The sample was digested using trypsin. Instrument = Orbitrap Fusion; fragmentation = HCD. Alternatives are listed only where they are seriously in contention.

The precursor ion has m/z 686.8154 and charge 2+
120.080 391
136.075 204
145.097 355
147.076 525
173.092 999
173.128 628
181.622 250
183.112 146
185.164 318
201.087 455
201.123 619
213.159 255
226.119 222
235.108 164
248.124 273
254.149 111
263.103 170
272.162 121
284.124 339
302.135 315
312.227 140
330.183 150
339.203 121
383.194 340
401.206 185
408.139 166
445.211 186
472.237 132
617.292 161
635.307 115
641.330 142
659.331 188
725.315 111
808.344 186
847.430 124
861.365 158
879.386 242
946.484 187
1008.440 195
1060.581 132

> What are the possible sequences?
AETVAYEDFVTAG
ID confidence: confident

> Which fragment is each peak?
173.092 → a2
173.128 → int. TV-CO
201.123 → int. TV
147.076 → y2
201.087 → b2
120.080 → immonium F
383.194 → b4-H2O
284.124 → b3-H2O
302.135 → b3
248.124 → y3
879.386 → b8
136.075 → immonium Y
1008.440 → b9-H2O
401.206 → b4
263.103 → int. DF
408.139 → int. YED
235.108 → int. AY
617.292 → b6-H2O
861.365 → b8-H2O
183.112 → int. TV-H2O
472.237 → b5
272.162 → int. TVA
635.307 → b6
254.149 → int. TVA-H2O